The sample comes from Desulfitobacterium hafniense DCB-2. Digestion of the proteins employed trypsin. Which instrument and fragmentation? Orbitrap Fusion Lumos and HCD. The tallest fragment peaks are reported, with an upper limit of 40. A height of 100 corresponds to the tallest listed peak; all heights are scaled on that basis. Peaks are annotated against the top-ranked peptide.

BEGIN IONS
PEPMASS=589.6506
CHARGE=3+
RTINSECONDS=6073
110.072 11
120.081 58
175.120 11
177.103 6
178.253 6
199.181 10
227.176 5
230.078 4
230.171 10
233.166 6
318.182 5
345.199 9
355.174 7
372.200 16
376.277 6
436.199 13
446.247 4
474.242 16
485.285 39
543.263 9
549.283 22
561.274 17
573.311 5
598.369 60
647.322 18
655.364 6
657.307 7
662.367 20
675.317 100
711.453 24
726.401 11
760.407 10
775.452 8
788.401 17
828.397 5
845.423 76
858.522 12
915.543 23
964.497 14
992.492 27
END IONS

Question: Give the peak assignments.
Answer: 175.120 (y1 +R), 436.199 (y3 +NM(+15.99)), 549.283 (y4 +I), 662.367 (y5 +L), 775.452 (y6 +I), 345.199 (b1 +(+229.16)-D), 474.242 (b2 +E), 561.274 (b3 +S), 675.317 (b4 +N), 788.401 (b5 +I), 845.423 (b6 +G), 992.492 (b7 +F), 372.200 (y3-CH4SO), 485.285 (y4-CH4SO), 598.369 (y5-CH4SO), 711.453 (y6-CH4SO), 858.522 (y7-CH4SO), 915.543 (y8-CH4SO), 543.263 (b3-H2O), 657.307 (b4-H2O), 828.397 (b6-NH3), 446.247 (a2), 647.322 (a4), 760.407 (a5), 964.497 (a7), 199.181 (internal IL-CO), 227.176 (internal IL), 318.182 (internal IGF), 120.081 (imm. F), 230.171 (whole tag)

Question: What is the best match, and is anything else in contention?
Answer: (+229.16)-DESNIGFILINM(+15.99)R - 99%

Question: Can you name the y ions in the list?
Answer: y1, y3, y4, y5 and y6.

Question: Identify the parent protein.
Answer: Uncharacterized protein (Dhaf_0992, B8FYG5), residues 350 to 362.

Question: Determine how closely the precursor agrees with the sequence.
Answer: Expected m/z 589.6485; deviation +3.6 ppm.

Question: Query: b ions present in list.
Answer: b1, b2, b3, b4, b5, b6 and b7.